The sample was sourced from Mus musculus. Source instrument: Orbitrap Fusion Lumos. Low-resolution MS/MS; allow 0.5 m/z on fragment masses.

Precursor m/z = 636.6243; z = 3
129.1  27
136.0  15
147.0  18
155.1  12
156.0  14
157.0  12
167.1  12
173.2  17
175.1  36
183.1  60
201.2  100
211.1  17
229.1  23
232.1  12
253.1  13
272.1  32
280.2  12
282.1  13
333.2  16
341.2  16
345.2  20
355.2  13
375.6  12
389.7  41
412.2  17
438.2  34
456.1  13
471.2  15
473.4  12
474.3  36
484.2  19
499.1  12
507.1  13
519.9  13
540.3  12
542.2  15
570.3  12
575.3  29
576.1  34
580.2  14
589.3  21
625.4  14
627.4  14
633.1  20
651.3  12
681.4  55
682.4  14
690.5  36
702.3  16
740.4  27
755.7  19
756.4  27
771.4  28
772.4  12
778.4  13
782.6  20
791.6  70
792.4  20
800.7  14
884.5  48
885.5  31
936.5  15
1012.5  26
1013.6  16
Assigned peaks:
y1 +R	175.1
y2 +G	232.1
y3 +L	345.2
y3++	173.2
y4 +E	474.3
y5 +D	589.3
y6 +L	702.3
b2 +EV	229.1
b13++	782.6
y7-H3PO4	771.4
y8-H3PO4	884.5
y10-H3PO4++	575.3
y11-H3PO4++	633.1
y12-H3PO4++	690.5
y14-H3PO4++	791.6
b11-H2O++	651.3
a2	201.2
a3	272.1
y7-H3PO4 isotope	772.4
y8-H3PO4 isotope	885.5
Call: EVAMDDHKLS[Phospho]LDELGR
Reliability: confident
Mods: phosphorylation on S10 | Chemical formula: C76H127N22O31PS | Monoisotopic mass: 1906.8496 Da | Precursor mass error: +0.8 ppm | Share of listed intensity explained: 43% | Bonds covered: 7 of 15 | Taxon: Mus musculus | Observed mass: 1906.851 Da | Stretches of unproven order: E1-V2, A3-S10